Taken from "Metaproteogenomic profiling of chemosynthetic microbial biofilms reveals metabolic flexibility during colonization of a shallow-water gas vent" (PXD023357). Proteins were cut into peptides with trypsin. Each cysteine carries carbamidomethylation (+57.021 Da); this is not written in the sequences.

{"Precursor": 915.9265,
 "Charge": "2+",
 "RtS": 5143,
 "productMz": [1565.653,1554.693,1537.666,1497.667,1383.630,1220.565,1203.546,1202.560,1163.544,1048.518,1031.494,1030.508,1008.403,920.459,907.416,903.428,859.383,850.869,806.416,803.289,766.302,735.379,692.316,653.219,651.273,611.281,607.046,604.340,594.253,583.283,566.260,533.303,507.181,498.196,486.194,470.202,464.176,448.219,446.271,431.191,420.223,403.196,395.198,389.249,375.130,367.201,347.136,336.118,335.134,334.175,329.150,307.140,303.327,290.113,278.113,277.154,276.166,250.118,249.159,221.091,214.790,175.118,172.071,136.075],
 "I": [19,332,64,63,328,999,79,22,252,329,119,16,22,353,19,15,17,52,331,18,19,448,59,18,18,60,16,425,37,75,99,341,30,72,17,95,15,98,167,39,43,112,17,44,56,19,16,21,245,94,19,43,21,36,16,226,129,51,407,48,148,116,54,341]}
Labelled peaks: Imm-Y (136.075) | int. GN (172.071) | y1 (175.118) | int. YG (221.091) | a2 (249.159) | int. NY-CO (250.118) | y2 (276.166) | b2 (277.154) | int. NY (278.113) | b3 (334.175) | int. YGN (335.134) | int. YGD (336.118) | int. MASG (347.136) | y3 (389.249) | y8-NH3++ (395.198) | a4 (420.223) | b4-NH3 (431.191) | y4 (446.271) | b4 (448.219) | int. YGDQ (464.176) | int. YGNY (498.196) | y5 (533.303) | a5 (583.283) | b5-NH3 (594.253) | y6 (604.340) | b5 (611.281) | b6-NH3 (651.273) | y13++ (692.316) | y7 (735.379) | b7-NH3 (766.302) | y8 (806.416) | y16-NH3++ (850.869) | y16++ (859.383) | y9-NH3 (903.428) | precursor-NH3++ (907.416) | y9 (920.459) | b9-NH3 (1008.403) | y10-H2O (1030.508) | y10-NH3 (1031.494) | y10 (1048.518) | y11 (1163.544) | y12-H2O (1202.560) | y12-NH3 (1203.546) | y12 (1220.565) | y13 (1383.630) | y14 (1497.667) | b15-H2O (1537.666) | y15 (1554.693)
Best candidate: IYGNYGDQNAMASGITR 85%; else IYGNYGDQNAMASGLTR 10%
Modified residues: none; Theoretical neutral mass: 1829.8366 Da; Error: +1.0 ppm; Share of listed intensity explained: 90%; Cleavages seen: 16 of 16; Precursor neutral mass: 1829.838 Da